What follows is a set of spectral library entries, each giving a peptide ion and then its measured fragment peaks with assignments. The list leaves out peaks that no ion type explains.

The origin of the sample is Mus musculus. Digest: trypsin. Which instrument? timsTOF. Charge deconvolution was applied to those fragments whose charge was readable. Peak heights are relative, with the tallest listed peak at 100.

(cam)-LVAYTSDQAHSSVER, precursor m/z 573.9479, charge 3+
136.076 24 imm Y
143.118 100 a1
171.076 2 TS-H2O internal
171.113 3 b1
175.119 12 y1
189.087 2 TS internal
201.123 7 VE-CO internal
207.113 16 AY-CO internal
229.118 2 VE internal
235.108 10 AY internal
237.125 2 y4-NH3++
242.186 63 a2
244.093 2 DQ internal
265.119 3 YT internal
270.181 13 b2
304.115 2 TSD internal
304.163 2 y2
318.147 2 AYT-H2O internal
336.154 3 AYT internal
341.219 5 b3
357.681 2 y6++
448.224 2 y8-H2O++
448.716 3 y8-NH3++
490.264 5 y4
577.294 18 y5
599.779 2 y11-H2O++
714.353 19 y6
716.834 2 y13-H2O++
717.323 3 y13-NH3++
785.391 15 y7
913.453 9 y8
1028.476 6 y9
1115.508 25 y10
1216.556 29 y11
1361.609 2 y12-H2O
1379.618 13 y12
1450.658 19 y13
Confidence: fairly high